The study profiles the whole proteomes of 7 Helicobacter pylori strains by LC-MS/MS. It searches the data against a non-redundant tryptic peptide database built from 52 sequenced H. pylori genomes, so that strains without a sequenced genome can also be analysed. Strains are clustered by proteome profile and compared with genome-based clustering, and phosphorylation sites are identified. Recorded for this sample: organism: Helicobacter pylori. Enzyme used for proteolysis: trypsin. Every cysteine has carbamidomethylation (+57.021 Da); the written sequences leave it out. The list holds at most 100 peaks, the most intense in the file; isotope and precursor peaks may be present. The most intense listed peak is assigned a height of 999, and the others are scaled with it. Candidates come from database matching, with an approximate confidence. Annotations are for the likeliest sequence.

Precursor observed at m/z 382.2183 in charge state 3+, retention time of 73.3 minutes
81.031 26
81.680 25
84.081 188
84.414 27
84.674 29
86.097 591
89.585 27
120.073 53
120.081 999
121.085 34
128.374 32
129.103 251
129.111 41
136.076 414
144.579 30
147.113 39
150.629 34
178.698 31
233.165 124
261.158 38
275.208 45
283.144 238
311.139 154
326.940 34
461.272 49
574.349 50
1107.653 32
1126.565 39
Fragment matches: y1 (147.113); y2 (275.208); y4 (461.272); b2 (311.139); y1-H2O (129.103); a2 (283.144); int FL-CO (233.165); int FL (261.158); K-NH3 immonium (84.081); L/I immonium (86.097); F immonium (120.081); Y immonium (136.076); F immonium isotope (121.085)
Candidates:
- FYFLIADKK (0.99)
Theoretical neutral mass: 1143.6328 Da
Intensity explained: 86%
Backbone bonds with an ion: 4 of 8
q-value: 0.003
Observed mass: 1143.633 Da
Order not shown by the fragments: F1-Y2, F3-I5, A6-D7